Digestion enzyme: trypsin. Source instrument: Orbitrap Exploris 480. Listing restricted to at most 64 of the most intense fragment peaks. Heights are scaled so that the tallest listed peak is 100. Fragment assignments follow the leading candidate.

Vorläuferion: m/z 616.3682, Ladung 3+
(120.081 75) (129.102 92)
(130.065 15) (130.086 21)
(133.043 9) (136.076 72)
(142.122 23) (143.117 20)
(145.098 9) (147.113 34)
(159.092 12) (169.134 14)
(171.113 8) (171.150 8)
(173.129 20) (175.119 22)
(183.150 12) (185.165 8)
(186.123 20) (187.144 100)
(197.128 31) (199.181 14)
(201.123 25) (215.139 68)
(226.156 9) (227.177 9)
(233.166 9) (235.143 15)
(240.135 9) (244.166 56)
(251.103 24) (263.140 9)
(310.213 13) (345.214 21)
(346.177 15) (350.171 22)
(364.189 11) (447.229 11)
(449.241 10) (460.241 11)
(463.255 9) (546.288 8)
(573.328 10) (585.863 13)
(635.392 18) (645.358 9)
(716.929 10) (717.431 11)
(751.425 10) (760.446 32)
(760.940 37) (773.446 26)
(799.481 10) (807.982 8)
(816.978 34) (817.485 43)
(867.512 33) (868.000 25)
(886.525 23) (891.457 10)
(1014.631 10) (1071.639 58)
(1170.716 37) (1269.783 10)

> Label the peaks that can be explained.
mz,ion
129.102,y1-H2O+
130.086,y1-NH3+
136.076,imm Y
147.113,y1+
173.129,int(IS-CO)
186.123,int(GK)
187.144,a2+
197.128,b2-H2O+
199.181,int(II-CO)
201.123,int(IS)
215.139,b2+
226.156,y2-H2O+
227.177,int(II)
235.143,int(YV-CO)
244.166,y2+
251.103,int(SY)
263.140,int(YV)
310.213,b3-H2O+
345.214,y3+
346.177,int(ISY-H2O)
350.171,int(SYV)
364.189,int(ISY)
449.241,int(SYVV)
460.241,y4+
463.255,int(ISYV)
573.328,y5+
585.863,y11++
635.392,y12++
716.929,y13++
717.431,y13++ isotope
751.425,y14-H2O++
760.446,y14++
773.446,y7+
807.982,y15-H2O++
816.978,y15++
817.485,y15++ isotope
867.512,y16++
886.525,y8+
1014.631,y9+
1071.639,y10+
1170.716,y11+
1269.783,y12+

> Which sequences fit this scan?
{"ITISYVVGKLSIIDTPK": "99%"}

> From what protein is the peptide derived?
Alpha-2-macroglobulin (LOC127362165, A0A8P4G730), residues 349 to 365.

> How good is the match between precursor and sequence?
Taking 616.3678 as the calculated m/z, the error equals +0.7 ppm.

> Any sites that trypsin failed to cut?
Yes, 1: after K9.